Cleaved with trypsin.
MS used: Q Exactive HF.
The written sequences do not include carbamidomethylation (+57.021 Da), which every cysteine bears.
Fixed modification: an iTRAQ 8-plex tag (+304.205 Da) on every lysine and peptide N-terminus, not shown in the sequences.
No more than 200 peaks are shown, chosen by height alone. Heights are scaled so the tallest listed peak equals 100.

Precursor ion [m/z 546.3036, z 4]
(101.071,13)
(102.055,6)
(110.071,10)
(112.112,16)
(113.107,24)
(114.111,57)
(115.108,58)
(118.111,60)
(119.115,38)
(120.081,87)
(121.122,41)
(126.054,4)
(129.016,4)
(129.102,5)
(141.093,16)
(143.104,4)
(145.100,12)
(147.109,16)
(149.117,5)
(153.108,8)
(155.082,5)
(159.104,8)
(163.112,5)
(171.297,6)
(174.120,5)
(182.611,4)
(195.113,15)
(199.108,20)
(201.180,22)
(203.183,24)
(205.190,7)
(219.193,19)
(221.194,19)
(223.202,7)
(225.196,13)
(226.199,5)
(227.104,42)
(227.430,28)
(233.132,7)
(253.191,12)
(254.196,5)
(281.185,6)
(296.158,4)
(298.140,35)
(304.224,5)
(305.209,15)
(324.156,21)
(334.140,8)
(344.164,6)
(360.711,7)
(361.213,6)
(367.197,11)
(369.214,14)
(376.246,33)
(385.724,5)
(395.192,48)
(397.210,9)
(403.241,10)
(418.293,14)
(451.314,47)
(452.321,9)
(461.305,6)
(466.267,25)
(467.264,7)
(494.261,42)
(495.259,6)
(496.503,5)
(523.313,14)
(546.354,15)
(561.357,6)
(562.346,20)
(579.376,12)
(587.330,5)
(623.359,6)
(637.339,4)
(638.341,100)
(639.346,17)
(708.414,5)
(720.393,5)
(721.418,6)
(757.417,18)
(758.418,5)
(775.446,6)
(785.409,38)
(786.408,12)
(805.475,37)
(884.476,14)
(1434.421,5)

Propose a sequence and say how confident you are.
{"AFDFVPPEAVPEQK": 0.99}

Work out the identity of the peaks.
638.341 b_3 | 118.111 reporter ion | 115.108 reporter ion | 114.111 reporter ion | 395.192 internal-PPEA | 451.314 y_1 | 494.261 internal-PPEAV | 121.122 reporter ion | 119.115 reporter ion | 785.409 b_4 | 805.475 y_4 | 298.140 internal-PEA | 376.246 b_1 | 113.107 reporter ion | 324.156 internal-PPE | 562.346 y_2-NH3 | 757.417 a_4 | 639.346 b_3 iso1 | 305.209 cleaved tag | 523.313 b_2 | 884.476 b_5 | 101.071 imm. Q | 786.408 b_4 iso1 | 579.376 y_2 | 403.241 y_4^2 | 452.321 y_1 iso1 | 102.055 imm. E | 758.418 a_4 iso1 | 708.414 y_3

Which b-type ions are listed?
b1, b2, b3, b4 and b5.

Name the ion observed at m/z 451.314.
The m/z 451.314 peak is y_1, meaning the last residue (K), charge 1+.